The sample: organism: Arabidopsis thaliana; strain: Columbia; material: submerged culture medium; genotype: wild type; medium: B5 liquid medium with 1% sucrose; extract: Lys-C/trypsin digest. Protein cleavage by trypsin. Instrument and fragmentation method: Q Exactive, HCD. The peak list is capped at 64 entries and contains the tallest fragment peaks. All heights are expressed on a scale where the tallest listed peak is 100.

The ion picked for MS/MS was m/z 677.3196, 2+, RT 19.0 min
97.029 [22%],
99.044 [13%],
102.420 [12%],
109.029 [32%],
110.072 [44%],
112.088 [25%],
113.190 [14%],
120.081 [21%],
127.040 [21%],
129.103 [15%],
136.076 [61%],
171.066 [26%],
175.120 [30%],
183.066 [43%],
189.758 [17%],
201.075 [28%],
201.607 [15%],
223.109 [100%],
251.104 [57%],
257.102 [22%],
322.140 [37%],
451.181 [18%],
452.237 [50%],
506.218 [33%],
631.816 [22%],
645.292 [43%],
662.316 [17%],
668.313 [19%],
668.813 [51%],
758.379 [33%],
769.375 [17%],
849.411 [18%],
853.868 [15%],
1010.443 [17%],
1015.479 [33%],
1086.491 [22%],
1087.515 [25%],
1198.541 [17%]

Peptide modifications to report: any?
Yes, the peptide is modified: carbamidomethylation on C10.

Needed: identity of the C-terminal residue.
R, arginine.

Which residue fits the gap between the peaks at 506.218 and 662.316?
The separation is 156.098, consistent with arginine (R) at residue mass 156.101.

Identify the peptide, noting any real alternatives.
SYAEQLRGNC[Carbamidomethyl]R
Certainty: high, 99%

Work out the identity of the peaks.
ion	m/z
y1	175.12
y4	506.22
y5	662.32
y7++	452.24
b2	251.10
b3	322.14
b4	451.18
y5-NH3	645.29
y6-NH3	758.38
y8-NH3	1015.48
a2	223.11
precursor-H2O++	668.31
precursor-NH3++	668.81
immonium R-NH3	112.09
immonium Y	136.08

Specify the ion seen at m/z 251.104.
m/z 251.104 is labelled b2, which refers to the first 2 residues (SY), charge 1+.

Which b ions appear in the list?
b2, b3 and b4.

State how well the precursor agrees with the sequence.
The calculated m/z is 677.3200, so the error is -0.7 ppm.

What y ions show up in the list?
y1, y4, y5 and y7.